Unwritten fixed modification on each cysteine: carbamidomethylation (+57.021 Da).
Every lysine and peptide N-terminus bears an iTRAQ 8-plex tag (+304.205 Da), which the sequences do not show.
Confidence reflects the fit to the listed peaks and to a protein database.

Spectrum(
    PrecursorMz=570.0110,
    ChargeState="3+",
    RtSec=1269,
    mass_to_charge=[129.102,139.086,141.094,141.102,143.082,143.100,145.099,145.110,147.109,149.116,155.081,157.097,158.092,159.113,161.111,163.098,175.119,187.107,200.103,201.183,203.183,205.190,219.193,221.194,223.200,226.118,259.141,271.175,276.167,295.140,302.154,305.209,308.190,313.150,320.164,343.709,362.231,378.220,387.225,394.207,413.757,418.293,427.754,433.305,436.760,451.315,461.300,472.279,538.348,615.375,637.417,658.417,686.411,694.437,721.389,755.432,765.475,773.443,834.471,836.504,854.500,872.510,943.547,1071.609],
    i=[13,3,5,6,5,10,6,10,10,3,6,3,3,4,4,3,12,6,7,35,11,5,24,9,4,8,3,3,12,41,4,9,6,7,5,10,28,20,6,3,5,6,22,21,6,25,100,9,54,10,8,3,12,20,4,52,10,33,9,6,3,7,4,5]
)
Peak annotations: 461.300 b2, 538.348 y2, 755.432 b6-H2O, 773.443 b6, 362.231 b1, 451.315 y1, 433.305 a2, 694.437 y4, 129.102 internal GV-CO, 686.411 b5, 765.475 y5, 615.375 b4, 305.209 cleaved tag, 226.118 internal PGA, 637.417 y3, 872.510 b7, 313.150 internal PGAS, 200.103 internal AAG, 155.081 internal PG, 187.107 internal SV, 836.504 y6, 143.082 internal AA, 1071.609 b10, 943.547 b8, 159.113 internal SV-CO, 854.500 b7-H2O, 157.097 internal GV, 658.417 a5
First choice: GVPGASVAAGVSK (99%)
Mods: only the fixed ones | Error: -1.7 ppm | Intensity explained: 58% | Bond coverage: 11 of 12 | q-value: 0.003 | From protein: Phycocyanin beta subunit (cpcB1, B0JHB5) | Position in protein: 121-133 | Taxon: Microcystis aeruginosa | Observed mass: 1707.011 Da | Cleavage: one end was not made by the enzyme | Residues whose order the peaks leave open: P3-G4

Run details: Sample origin: Microcystis aeruginosa. Proteolysis: trypsin. MS instrument: Q Exactive HF | fragmentation: HCD.